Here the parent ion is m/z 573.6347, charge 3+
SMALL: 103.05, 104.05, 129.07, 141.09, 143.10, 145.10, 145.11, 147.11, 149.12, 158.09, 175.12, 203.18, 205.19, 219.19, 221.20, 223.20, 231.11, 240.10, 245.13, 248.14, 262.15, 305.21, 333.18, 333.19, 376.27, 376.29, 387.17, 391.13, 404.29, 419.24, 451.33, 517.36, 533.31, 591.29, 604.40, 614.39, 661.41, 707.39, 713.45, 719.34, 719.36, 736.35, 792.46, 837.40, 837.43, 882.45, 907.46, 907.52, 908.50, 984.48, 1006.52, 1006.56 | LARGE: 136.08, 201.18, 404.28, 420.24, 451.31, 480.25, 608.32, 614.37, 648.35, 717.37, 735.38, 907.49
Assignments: 158.09 [y1-NH3], 175.12 [y1], 245.13 [y2-NH3], 262.15 [y2], 333.19 [y3], 420.24 [b1], 480.25 [y4], 533.31 [b2], 591.29 [y5-NH3], 608.32 [y5], 648.35 [b3], 707.39 [a4], 717.37 [b4-H2O], 719.34 [y6-NH3], 735.38 [b4], 837.43 [y7], 882.45 [b5], 984.48 [y8]
Interpretation: [+304.2054]-DIDSFTQQFASR
Estimated confidence: very high
Runners-up: none
PTMs: an iTRAQ 8-plex tag on the N-terminus
Elemental formula: C68[13C]7H115N20[15N]O25
Error: +14.2 ppm
Matched intensity: 41%
Organism: Arachis hypogaea
Measured neutral mass: 1717.882 Da
Likely interfering peptide: [+304.2054]-VLSGMDVVYK[+304.2054], 3+, precursor 573.66. Ions: 517.36 [b2], 604.40 [b3], 661.41 [b4], 792.46 [b5], 907.49 [b6]

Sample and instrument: The origin of the sample is Arachis hypogaea. Conditions of this sample: run type: fraction series; material: shell; extract: high-pH reversed-phase peptide fraction; itraq channels: mixed treatment conditions. Protein cleavage by trypsin. MS used: TripleTOF 5600.